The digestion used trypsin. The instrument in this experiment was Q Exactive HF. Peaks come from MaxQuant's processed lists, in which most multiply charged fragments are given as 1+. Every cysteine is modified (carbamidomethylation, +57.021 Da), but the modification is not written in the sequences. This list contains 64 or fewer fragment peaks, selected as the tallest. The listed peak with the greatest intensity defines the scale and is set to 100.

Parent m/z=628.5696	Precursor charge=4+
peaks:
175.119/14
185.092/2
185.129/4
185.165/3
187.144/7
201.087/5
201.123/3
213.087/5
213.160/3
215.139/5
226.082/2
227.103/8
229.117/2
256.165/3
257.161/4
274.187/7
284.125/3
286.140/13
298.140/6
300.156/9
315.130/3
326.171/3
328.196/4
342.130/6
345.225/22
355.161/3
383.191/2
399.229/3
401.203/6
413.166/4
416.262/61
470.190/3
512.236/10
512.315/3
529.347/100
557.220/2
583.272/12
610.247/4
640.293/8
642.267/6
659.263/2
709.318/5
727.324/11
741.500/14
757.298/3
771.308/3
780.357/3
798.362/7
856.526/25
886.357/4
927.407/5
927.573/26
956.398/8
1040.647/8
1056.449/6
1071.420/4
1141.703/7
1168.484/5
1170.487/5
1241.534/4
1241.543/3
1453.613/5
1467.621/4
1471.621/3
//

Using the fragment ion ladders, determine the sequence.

The 4+ precursor ion, m/z 628.5696, has neutral mass 2510.249 Da.

y ions, from the C-terminus, starting at water plus a proton (19.018):
y1 175.119: +156.101 = R
y2 274.187: +99.068 = V
y3 345.225: +71.038 = A
y4 416.262: +71.037 = A
y5 529.347: +113.085 = L/I
y7 741.500: +212.153 = a gap, perhaps L/I + V
y8 856.526: +115.026 = D
y10 1040.647: +184.121 = a gap, perhaps A + L/I
y11 1141.703: +101.056 = T
End of the y ladder to MH+: 1369.55 = a gap, left open

Start at 1.007 (a proton) and follow the b series from the N-terminus:
b? 286.140: +285.133 = a gap, perhaps E + R, or V + W
b? 383.191: +97.051 = P
b? 512.236: +129.045 = E
b? 583.272: +71.036 = A
b? 640.293: +57.021 = G
b? 727.324: +87.031 = S
b? 798.362: +71.038 = A
b? 927.407: +129.045 = E
b? 1056.449: +129.042 = E
b? 1170.487: +114.038 = N
b? 1241.534: +71.047 = A
b? 1471.621: +230.087 = a gap, perhaps E + T

Given the precursor mass, the b ion at 1241.534 and the y ion at 1141.703 break bonds that are 129.03 apart: E

What the steps support is {285.133}PEAGSAEENAET{184.121}D{212.153}LAAVR; they leave the rest open. Any L could be I.

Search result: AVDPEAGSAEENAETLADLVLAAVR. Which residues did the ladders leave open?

AVD accounts for the 285.133 gap (calc. 285.132).
LA accounts for the 184.121 gap (calc. 184.121).
LV accounts for the 212.153 gap (calc. 212.152).
Its calculated mass is 2510.250 Da, and the precursor gives 2510.249.

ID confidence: 0.99
Peak identities: y1 (175.119); int. DP-CO (185.092); int. LA (185.129); int. LV-CO (185.165); int. TL-CO (187.144); int. EA (201.087); int. DL-CO (201.123); int. DP (213.087); int. LV (213.160); int. TL (215.139); int. PE (227.103); int. DL (229.117); int. LAA (256.165); y2-NH3 (257.161); y2 (274.187); b3 (286.140); int. PEA (298.140); int. LAD (300.156); int. ENA (315.130); y3-NH3 (328.196); int. DPE (342.130); y3 (345.225); int. PEAG (355.161); b4 (383.191); int. TLAD (401.203); int. DPEA (413.166); y4 (416.262); b5 (512.236); y5-NH3 (512.315); y5 (529.347); b6 (583.272); b7 (640.293); b8-H2O (709.318); b8 (727.324); y7 (741.500); b9-H2O (780.357); b9 (798.362); y8 (856.526); b10 (927.407); y10 (1040.647); b11 (1056.449); y11 (1141.703); b12 (1170.487); b13 (1241.534); b15-H2O (1453.613); b15 (1471.621)